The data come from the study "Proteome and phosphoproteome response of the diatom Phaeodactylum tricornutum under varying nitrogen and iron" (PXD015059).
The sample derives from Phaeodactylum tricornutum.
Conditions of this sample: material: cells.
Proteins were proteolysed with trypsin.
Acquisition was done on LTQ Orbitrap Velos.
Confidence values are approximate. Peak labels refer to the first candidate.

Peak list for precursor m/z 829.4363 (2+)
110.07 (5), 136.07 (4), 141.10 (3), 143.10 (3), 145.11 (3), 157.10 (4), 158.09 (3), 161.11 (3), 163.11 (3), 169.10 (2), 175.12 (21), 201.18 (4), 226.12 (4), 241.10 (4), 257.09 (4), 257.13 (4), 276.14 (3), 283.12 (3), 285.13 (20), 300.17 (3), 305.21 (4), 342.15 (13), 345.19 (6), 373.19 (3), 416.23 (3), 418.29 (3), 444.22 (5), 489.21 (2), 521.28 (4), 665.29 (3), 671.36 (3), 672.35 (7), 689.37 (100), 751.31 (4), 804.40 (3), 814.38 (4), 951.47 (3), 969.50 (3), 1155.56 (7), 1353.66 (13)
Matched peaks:
  175.12 y1 +R
  521.28 y5
  689.37 y7 +PA
  345.19 y7 2+
  804.40 y8 +D
  951.47 y9 +F
  1155.56 y11 +GF
  969.50 b6
  158.09 y1-NH3
  300.17 y3-NH3
  672.35 y7-NH3
  141.10 int PA-CO
  169.10 int PA
  226.12 int PAG
  276.14 int AGF
  373.19 int PAGF
  444.22 int PAGFA
  305.21 intact tag
Peptide call: (itraq8)-PTGFFDPAGFAAR (secure)
Mods: an iTRAQ 8-plex tag on the N-terminus | Error: +0.8 ppm | Backbone bonds with an ion: 6 of 12 | Source protein: Protein fucoxanthin chlorophyll a/c protein (Lhcx2, B7FR60) | Position in protein: 36-48 | Taxon: Phaeodactylum tricornutum | Residues whose order the peaks leave open: P1-T2, G3-F4, P7-A8, G9-A12